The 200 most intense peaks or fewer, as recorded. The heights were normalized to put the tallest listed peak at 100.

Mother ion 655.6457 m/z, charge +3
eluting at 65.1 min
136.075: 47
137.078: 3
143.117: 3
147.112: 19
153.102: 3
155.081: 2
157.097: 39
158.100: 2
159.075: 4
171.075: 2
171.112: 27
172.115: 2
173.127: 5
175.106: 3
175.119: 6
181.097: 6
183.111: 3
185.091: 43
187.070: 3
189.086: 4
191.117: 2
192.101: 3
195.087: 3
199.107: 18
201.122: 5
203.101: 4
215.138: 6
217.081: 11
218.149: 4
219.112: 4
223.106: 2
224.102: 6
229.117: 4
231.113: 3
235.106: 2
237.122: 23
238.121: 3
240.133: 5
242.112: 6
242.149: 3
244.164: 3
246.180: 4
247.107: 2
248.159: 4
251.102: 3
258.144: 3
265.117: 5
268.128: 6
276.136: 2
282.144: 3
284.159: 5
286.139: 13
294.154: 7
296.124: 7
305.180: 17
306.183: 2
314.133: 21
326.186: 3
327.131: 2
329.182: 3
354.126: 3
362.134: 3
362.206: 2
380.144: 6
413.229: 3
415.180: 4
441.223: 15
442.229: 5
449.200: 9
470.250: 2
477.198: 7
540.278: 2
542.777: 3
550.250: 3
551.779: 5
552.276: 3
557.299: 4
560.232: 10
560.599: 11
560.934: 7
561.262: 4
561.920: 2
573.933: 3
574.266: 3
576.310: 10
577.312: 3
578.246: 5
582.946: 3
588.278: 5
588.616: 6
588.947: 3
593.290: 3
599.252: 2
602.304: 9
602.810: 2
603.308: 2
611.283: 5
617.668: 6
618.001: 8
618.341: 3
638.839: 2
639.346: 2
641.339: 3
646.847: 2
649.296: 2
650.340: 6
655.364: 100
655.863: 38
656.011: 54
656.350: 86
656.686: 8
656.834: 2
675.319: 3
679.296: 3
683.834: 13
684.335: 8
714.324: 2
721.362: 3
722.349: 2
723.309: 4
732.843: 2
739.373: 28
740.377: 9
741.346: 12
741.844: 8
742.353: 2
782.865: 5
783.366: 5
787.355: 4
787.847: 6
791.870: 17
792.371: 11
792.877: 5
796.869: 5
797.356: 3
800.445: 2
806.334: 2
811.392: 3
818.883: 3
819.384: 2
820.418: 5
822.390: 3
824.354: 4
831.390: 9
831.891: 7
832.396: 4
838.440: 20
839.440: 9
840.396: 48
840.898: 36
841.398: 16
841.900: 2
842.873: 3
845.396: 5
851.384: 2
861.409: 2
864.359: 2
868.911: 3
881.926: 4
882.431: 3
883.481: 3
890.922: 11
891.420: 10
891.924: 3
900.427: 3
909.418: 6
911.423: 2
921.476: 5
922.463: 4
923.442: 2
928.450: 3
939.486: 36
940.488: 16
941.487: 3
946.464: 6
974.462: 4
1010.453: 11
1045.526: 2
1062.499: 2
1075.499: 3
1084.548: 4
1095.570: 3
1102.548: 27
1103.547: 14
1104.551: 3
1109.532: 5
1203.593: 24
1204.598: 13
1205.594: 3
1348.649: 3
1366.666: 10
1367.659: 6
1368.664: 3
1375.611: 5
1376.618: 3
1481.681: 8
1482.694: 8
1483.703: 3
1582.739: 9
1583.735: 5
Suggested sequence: SPTPTDYTYTVYRDGTK
Confidence in the match: 0.99
Cleavages seen: 14 of 16; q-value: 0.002; Observed mass: 1963.915 Da; Specificity: one end was not made by the enzyme
Assignments: imm. Y = 136.075, imm. Y 13C = 137.078, y1 = 147.112, a2 = 157.097, a2 13C = 158.100, int. GT = 159.075, int. PT-CO = 171.112, int. PT-CO 13C = 172.115, int. TV-CO = 173.127, int. PT-H2O = 181.097, int. TV-H2O = 183.111, b2 = 185.091, int. TD-CO = 189.086, int. PT = 199.107, int. TV = 201.122, int. TD = 217.081, int. YT-CO = 237.122, int. YT-H2O = 247.107, y2 = 248.159, a3 = 258.144, int. YT = 265.117, b3-H2O = 268.128, b3 = 286.139, int. PTD-H2O = 296.124, y3 = 305.180, y3 13C = 306.183, int. PTD = 314.133, int. TDY-H2O = 362.134, int. TDY = 380.144, int. TPTD = 415.180, y8(2+) = 470.250, int. PTDY = 477.198, y9-H2O(2+) = 542.777, y9(2+) = 551.779, y9(2+) 13C = 552.276, y14(3+) = 560.599, y14(3+) 13C = 560.934, y5 = 576.310, y5 13C = 577.312, int. PTDYT = 578.246, y10-H2O(2+) = 593.290, y10(2+) = 602.304, y10(2+) 13C = 602.810, y10(2+) 13C2 = 603.308, y11-NH3(2+) = 675.319, y11(2+) = 683.834, y11(2+) 13C = 684.335, y6-H2O = 721.362, y6-NH3 = 722.349, y6 = 739.373, y6 13C = 740.377, y12(2+) = 741.346, y12(2+) 13C = 741.844, y13-H2O(2+) = 782.865, y13-H2O(2+) 13C = 783.366, y13(2+) = 791.870, y13(2+) 13C = 792.371, y13(2+) 13C2 = 792.877, y14-H2O(2+) = 831.390, y14-H2O(2+) 13C = 831.891, y14-H2O(2+) 13C2 = 832.396, y7 = 838.440, y7 13C = 839.440, y14(2+) = 840.396, y14(2+) 13C = 840.898, y14(2+) 13C2 = 841.398, y14(2+) 13C3 = 841.900, y15(2+) = 890.922, y15(2+) 13C = 891.420, y15(2+) 13C2 = 891.924, y8-H2O = 921.476, y8-NH3 = 922.463, y8 = 939.486, y8 13C = 940.488, y8 13C2 = 941.487, y9-H2O = 1084.548, y9 = 1102.548, y9 13C = 1103.547, y9 13C2 = 1104.551, y10 = 1203.593, y10 13C = 1204.598, y10 13C2 = 1205.594, y11-H2O = 1348.649, y11 = 1366.666, y11 13C = 1367.659, y11 13C2 = 1368.664, y12 = 1481.681, y12 13C = 1482.694, y12 13C2 = 1483.703, y13 = 1582.739, y13 13C = 1583.735

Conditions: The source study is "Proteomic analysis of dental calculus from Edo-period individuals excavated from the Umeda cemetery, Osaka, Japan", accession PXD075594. Palaeoproteomic analysis of dental calculus from premodern commoners buried in an urban cemetery, used to identify dietary proteins and assess the accessibility of food items. Calculus from each individual was extracted separately, and EDTA and pellet fractions were analysed by LC-MS/MS alongside bone collagen stable isotope analysis. Recorded for this sample: organism: Homo sapiens; material: dental calculus (archaeological). Peptides were produced with trypsin as the protease. Tandem mass spectra were obtained on Q Exactive Plus by means of HCD fragmentation.